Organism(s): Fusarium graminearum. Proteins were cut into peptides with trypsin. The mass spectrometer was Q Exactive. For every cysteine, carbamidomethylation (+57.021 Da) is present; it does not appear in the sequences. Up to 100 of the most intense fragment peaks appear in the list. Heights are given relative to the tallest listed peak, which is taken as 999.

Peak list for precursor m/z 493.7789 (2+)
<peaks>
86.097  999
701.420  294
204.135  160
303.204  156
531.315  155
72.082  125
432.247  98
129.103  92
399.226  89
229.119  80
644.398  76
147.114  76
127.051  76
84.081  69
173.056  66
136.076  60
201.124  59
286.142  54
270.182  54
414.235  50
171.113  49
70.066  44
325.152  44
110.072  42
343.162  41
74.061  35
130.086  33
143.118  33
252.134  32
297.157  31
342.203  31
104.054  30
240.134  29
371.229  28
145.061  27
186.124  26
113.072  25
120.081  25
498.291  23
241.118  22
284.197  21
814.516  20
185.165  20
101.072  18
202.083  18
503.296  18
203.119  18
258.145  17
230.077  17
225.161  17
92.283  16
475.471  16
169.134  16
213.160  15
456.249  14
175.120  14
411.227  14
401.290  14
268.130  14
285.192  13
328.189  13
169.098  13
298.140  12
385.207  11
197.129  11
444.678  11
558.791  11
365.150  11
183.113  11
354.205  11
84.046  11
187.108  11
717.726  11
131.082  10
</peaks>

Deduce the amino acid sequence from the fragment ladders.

The precursor at m/z 493.7789 with charge 2+ has a neutral mass of 985.543 Da.

y series (read from the C-terminus; start 19.018, water plus a proton):
y1 147.114: +128.096 = K
y2 204.135: +57.021 = G
y3 303.204: +99.069 = V
y4 432.247: +129.043 = E
y5 531.315: +99.068 = V
y6 644.398: +113.083 = L/I
y7 701.420: +57.022 = G
Step from the last y ion to MH+: 285.13 = a gap that could be E + R, or V + W

b ladder from the N-terminus, baseline proton = 1.007:
b2 173.056: +172.049 = a gap that could be D + G
b3 286.142: +113.086 = L/I
b4 343.162: +57.020 = G
b5 456.249: +113.087 = L/I

What the steps support is <gap 172.049>LGLVEVGK; they leave the rest open. Any L could be I.

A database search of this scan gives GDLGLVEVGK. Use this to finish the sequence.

172.049: GD, 172.048 by calculation
Calculated mass 985.544 Da; observed 985.543 Da.

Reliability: 0.99
Peak annotations:
86.097	immonium L/I
701.420	y7
204.135	y2
303.204	y3
531.315	y5
72.082	immonium V
432.247	y4
129.103	y1-H2O
399.226	internal DLGL
229.119	internal DL
644.398	y6
147.114	y1
84.081	immonium K-NH3
173.056	b2
201.124	internal DL-CO
286.142	b3
270.182	internal GLV
414.235	y4-H2O
171.113	internal LG
325.152	b4-H2O
343.162	b4
130.086	y1-NH3
143.118	internal LG-CO
342.203	internal LVE
145.061	a2
186.124	y2-H2O
284.197	internal LGL
185.165	internal LV-CO
258.145	a3
213.160	internal LV
456.249	b5
268.130	b3-H2O
285.192	y3-H2O
328.189	internal VEV
385.207	internal VEVG
84.046	immonium E-H2O
187.108	y2-NH3